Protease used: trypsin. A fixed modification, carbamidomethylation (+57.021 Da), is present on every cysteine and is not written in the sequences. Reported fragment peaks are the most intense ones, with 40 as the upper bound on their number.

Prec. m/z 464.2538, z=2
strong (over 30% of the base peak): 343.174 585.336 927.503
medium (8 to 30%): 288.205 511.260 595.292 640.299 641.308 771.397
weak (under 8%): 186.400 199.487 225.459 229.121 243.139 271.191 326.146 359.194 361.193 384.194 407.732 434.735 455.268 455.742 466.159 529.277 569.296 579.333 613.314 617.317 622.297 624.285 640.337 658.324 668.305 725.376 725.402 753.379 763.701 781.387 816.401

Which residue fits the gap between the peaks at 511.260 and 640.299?
The difference is 129.039, which corresponds to glutamate (E), residue mass 129.043.

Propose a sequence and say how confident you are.
RADPAELR (very high)

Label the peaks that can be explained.
288.205 y(2)
326.146 b(3)-NH3
343.174 b(3)
455.742 parent-NH3++
511.260 b(5)
585.336 y(5)
622.297 b(6)-H2O
640.299 b(6)
753.379 b(7)
771.397 y(7)
927.503 parent

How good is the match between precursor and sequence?
Since the calculated m/z is 464.2540, the error works out to -0.4 ppm.

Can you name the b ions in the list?
b3, b5, b6 and b7.